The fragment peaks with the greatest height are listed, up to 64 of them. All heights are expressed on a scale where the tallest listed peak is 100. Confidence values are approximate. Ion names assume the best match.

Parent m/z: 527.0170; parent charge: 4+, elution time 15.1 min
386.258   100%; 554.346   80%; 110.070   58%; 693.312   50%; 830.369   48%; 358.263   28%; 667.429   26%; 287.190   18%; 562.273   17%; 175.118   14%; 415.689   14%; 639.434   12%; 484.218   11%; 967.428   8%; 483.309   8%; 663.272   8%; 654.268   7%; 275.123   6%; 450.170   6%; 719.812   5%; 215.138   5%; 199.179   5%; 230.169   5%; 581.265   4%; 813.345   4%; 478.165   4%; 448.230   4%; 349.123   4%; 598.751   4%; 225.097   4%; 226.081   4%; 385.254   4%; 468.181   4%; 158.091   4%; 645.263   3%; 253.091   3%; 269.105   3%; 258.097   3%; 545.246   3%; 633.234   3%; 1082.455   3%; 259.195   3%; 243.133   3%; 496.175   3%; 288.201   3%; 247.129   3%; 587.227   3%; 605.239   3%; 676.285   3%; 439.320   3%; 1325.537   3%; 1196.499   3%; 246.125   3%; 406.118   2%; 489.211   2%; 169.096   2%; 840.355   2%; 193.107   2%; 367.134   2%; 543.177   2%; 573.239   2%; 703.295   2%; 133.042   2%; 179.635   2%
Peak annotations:
mz,ion
110.07,imm. H
133.04,imm. C(cam)
158.09,y1-NH3
169.10,internal PA
175.12,y1
215.14,internal IE-CO
225.10,internal DH-CO
230.17,whole tag
243.13,internal IE
247.13,internal HH-CO
253.09,internal DH
259.20,a1
269.11,internal HM
275.12,internal HH
287.19,b1
288.20,y2
358.26,a2
367.13,internal NDH
386.26,b2
406.12,internal MNC(+57.02)
415.69,y6(2+)
448.23,y3
483.31,b3
484.22,y7(2+)
496.18,internal ENDH
543.18,internal HMNC(+57.02)
545.25,y4-NH3
554.35,b4
562.27,y4
598.75,y9(2+)
639.43,a5
654.27,y10-H2O(2+)
663.27,y10(2+)
667.43,b5
676.29,y5-NH3
693.31,y5
719.81,y11(2+)
813.35,y6-NH3
830.37,y6
967.43,y7
1082.46,y8
1196.50,y9
1325.54,y10
Putative peptide: (+229.16)-GVPALIENDHHMNC(+57.02)IR [secure, 99%]
Modified residues: a TMT 6/10/11-plex tag on the N-terminus and carbamidomethylation on C14
Calculated monoisotopic mass: 2104.0509 Da
Precursor error: -5.7 ppm
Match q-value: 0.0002

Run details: The proteins had been digested by trypsin. The technique used to fragment the peptides was HCD.